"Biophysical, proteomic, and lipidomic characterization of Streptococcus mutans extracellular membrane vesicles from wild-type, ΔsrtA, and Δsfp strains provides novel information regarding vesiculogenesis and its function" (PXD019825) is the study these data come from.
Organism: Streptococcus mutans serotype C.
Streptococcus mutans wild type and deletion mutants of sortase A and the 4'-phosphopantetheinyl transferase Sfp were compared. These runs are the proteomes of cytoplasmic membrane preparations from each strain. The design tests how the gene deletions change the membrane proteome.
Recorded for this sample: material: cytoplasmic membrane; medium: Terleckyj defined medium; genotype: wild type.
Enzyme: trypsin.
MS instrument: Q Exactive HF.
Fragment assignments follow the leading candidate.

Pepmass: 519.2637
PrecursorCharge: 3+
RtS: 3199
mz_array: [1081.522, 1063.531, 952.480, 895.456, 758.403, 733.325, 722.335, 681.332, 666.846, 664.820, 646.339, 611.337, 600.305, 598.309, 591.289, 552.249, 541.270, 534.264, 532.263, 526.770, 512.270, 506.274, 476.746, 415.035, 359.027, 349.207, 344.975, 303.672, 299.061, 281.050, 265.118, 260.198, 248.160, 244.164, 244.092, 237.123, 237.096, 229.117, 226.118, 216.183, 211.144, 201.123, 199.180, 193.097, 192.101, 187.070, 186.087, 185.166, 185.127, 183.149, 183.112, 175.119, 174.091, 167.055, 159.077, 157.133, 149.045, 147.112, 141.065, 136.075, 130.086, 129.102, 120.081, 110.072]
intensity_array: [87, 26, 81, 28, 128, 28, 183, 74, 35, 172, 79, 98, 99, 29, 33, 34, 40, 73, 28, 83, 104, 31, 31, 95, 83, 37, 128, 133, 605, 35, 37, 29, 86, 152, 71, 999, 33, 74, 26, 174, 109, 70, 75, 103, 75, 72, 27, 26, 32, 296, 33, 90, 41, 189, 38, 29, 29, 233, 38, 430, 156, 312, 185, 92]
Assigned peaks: 147.11: y1, 248.16: y2, 349.21: y3, 512.27: y4, 611.34: y5, 758.40: y6, 895.46: y7, 952.48: y8, 476.75: y8^2+, 1081.52: y9, 541.27: y9^2+, 646.34: y11^2+, 265.12: b2, 129.10: y1-H2O, 130.09: y1-NH3, 1063.53: y9-H2O, 532.26: y9-H2O^2+, 237.12: a2, 159.08: internal-EG-CO, 183.15: internal-PL-CO, 187.07: internal-EG, 211.14: internal-PL, 534.26: internal-PLEGH, 681.33: internal-PLEGHF, 110.07: imm. H, 120.08: imm. F, 136.08: imm. Y
Rank 1: TYPLEGHFVYTTK
Chance of being right: 99%
Next best: -
Chemical formula: C74H106N16O21
Calculated mass: 1554.7718 Da
Mass error: -1.7 ppm
Explained intensity: 55%
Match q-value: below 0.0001
Protein match: Carbonic anhydrase (IGS65_000765, A0AAX1K3I0)
Protein positions: 134-146
Species: Streptococcus mutans
Neutral mass: 1554.769 Da
Order not fixed by the main ion series: T1-Y2, P3-L4